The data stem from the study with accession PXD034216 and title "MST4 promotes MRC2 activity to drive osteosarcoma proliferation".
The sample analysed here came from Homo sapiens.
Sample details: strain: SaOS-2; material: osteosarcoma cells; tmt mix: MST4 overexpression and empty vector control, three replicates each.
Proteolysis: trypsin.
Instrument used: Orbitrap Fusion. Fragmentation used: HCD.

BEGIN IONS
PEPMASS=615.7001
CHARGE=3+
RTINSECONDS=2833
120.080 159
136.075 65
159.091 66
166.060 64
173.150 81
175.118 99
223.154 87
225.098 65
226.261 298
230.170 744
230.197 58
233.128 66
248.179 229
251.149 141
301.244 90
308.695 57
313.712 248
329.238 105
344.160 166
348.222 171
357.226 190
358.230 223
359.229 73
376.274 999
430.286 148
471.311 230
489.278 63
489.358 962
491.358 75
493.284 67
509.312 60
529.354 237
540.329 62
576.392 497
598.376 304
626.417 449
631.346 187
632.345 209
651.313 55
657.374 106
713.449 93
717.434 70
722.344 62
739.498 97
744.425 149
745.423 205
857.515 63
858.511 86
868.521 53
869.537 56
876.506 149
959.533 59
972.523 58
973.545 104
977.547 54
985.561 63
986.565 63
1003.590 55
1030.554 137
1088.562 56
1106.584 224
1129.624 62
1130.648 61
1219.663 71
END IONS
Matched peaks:
376.27,y1
489.36,y2
230.17,intact tag
626.42,y3
598.38,b4-H2O
313.71,y3 2+
529.35,b3
1106.58,b8
876.51,b6
430.29,b2
251.15,internal IH
329.24,b1
739.50,y4
301.24,a1
223.15,internal IH-CO
1219.66,b9
136.08,Y immonium
959.53,b7-H2O
977.55,b7
Peptide call: (tmt)-VTVSPYTEIHLK(tmt) (confidence 0.99)
Calculated monoisotopic mass: 1844.0813 Da; Error: -1.5 ppm; Explained intensity: 50%; Bonds covered: 9 of 11; Order taken from the database: S4-Y6